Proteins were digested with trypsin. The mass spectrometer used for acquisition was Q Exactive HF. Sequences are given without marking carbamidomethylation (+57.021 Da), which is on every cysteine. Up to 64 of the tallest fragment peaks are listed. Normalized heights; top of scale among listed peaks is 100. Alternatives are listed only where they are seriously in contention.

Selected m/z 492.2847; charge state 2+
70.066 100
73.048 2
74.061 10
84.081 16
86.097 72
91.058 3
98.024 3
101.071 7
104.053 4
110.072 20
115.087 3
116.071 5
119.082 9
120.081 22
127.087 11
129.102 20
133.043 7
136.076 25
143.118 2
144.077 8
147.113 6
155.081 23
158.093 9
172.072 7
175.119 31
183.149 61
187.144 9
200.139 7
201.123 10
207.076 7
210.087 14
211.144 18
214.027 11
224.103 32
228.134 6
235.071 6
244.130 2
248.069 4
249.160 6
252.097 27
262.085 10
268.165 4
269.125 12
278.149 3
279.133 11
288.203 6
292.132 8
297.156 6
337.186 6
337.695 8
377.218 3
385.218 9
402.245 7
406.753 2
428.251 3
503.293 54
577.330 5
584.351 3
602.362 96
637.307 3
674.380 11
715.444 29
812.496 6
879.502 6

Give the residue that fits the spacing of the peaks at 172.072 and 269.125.
Gap 97.053: proline (P), residue mass 97.053.

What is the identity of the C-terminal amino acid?
R, arginine.

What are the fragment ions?
imm. P	70.066
imm. T	74.061
imm. L/I	86.097
int. GP-CO	127.087
a2	144.077
int. GP	155.081
y1-NH3	158.093
b2	172.072
y1	175.119
int. PI-CO	183.149
int. NI-CO	200.139
int. VT	201.123
int. PI	211.144
int. NI	228.134
b3-NH3	252.097
int. GPI	268.165
b3	269.125
y2	288.203
y3-NH3	385.218
y3	402.245
y7²⁺	406.753
int. IVTN	428.251
y4	503.293
y5-H2O	584.351
y5	602.362
y6	715.444
y7	812.496

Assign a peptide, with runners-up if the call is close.
NGPIVTNIR
Conf.: 99%

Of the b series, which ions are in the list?
b2 and b3.

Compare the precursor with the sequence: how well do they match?
-1.1 ppm, based on a calculated m/z of 492.2853.